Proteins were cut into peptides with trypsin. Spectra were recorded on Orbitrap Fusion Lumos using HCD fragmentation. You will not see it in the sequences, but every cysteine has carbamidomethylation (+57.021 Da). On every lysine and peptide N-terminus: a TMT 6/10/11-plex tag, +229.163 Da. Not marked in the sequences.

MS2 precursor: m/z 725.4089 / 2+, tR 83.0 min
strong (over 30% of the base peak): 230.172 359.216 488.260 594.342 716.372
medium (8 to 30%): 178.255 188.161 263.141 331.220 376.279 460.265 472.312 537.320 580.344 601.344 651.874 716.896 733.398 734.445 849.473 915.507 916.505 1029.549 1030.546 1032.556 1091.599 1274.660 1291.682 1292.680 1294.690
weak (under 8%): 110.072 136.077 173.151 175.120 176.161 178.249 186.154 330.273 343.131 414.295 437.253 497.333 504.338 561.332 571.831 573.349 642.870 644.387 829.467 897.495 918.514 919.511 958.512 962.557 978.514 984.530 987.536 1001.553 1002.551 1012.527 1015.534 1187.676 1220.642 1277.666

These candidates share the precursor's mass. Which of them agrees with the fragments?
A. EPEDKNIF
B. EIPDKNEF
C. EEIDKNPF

Answer: C
Matching b and y ions: 3 for A, 4 for B and 13 for C.

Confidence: confident, 99%
Annotated peaks: 230.172 = tag ion, 716.372 = b4, 488.260 = b2, 594.342 = b6²⁺, 359.216 = b1, 734.445 = y4, 331.220 = a1, 460.265 = a2, 601.344 = b3, 263.141 = y2, 537.320 = b5²⁺, 1091.599 = y7, 849.473 = y5, 716.896 = precursor-NH3²⁺, 962.557 = y6, 573.349 = a3, 1187.676 = b6, 642.870 = b7²⁺